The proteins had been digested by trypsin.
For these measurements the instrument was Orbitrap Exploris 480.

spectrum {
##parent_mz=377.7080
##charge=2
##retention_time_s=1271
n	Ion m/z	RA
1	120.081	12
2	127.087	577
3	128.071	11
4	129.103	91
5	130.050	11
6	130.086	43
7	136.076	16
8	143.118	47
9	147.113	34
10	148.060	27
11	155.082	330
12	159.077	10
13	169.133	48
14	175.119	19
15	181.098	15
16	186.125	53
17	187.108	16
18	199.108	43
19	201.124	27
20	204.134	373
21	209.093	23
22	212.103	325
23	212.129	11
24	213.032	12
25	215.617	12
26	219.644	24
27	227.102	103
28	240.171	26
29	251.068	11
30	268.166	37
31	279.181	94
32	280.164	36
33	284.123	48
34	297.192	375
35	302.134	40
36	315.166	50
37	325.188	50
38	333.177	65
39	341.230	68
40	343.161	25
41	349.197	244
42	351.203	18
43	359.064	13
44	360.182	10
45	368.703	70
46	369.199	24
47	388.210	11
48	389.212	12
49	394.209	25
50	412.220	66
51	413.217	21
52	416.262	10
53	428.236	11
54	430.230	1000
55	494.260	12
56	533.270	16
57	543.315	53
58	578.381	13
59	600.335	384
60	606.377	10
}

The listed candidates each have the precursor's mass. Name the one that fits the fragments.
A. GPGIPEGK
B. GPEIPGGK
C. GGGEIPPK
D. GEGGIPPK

GPGIPEGK (A). How many b and y ions does each candidate match? 11 for A, 7 for B, 2 for C and 2 for D.

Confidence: confident
Labelled peaks:
147.11: y1 +K
204.13: y2 +G
333.18: y3 +E
430.23: y4 +P
215.62: y4^2
543.32: y5 +I
600.34: y6 +G
349.20: y7^2 +P
155.08: b2 +GP
212.10: b3 +G
325.19: b4 +I
129.10: y1-18
130.09: y1-17
186.13: y2-18
187.11: y2-17
315.17: y3-18
412.22: y4-18
533.27: b6-18
127.09: a2
297.19: a4
368.70: prec-18^2
369.20: prec-17^2
199.11: int. PE-28
209.09: int. PE-18
227.10: int. PE
268.17: int. PGI
284.12: int. PEG
494.26: int. PGIPE